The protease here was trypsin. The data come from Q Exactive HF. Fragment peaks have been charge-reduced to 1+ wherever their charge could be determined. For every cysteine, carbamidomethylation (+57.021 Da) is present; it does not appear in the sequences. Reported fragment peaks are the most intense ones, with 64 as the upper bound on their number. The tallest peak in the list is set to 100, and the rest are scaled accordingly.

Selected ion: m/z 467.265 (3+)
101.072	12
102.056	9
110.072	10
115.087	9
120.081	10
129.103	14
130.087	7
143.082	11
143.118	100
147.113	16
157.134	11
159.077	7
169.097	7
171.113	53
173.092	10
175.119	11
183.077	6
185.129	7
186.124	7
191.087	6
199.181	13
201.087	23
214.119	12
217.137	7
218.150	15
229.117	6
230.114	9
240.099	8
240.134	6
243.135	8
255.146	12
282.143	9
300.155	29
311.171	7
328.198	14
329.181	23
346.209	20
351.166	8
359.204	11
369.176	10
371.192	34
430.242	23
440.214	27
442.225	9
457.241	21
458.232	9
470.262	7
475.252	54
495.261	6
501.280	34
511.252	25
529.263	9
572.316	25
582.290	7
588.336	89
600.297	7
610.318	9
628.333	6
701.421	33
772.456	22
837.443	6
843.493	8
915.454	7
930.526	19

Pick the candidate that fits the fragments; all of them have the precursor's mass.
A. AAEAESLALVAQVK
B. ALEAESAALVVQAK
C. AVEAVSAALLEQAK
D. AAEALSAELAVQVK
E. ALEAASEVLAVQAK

AVEAVSAALLEQAK, labeled C.

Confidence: 99%
Fragment assignments:
- 143.118: a2
- 588.336: y5
- 475.252: y4
- 171.113: b2
- 371.192: b4
- 701.421: y6
- 300.155: b3
- 329.181: y3-NH3
- 201.087: int. EA
- 772.456: y7
- 457.241: y4-H2O
- 346.209: y3
- 930.526: y9
- 147.113: y1
- 218.150: y2
- 328.198: y3-H2O
- 129.103: y1-H2O
- 101.072: imm. Q
- 143.082: int. AA
- 157.134: int. AL-CO
- 173.092: int. EA-CO
- 102.056: imm. E
- 115.087: int. AA-CO
- 230.114: int. SAA
- 282.143: b3-H2O
- 610.318: b7-H2O
- 243.135: int. LE
- 843.493: y8
- 470.262: b5
- 159.077: int. SA
- 130.087: y1-NH3
- 185.129: int. AL
- 628.333: b7
- 229.117: int. VE
- 183.077: int. EA-H2O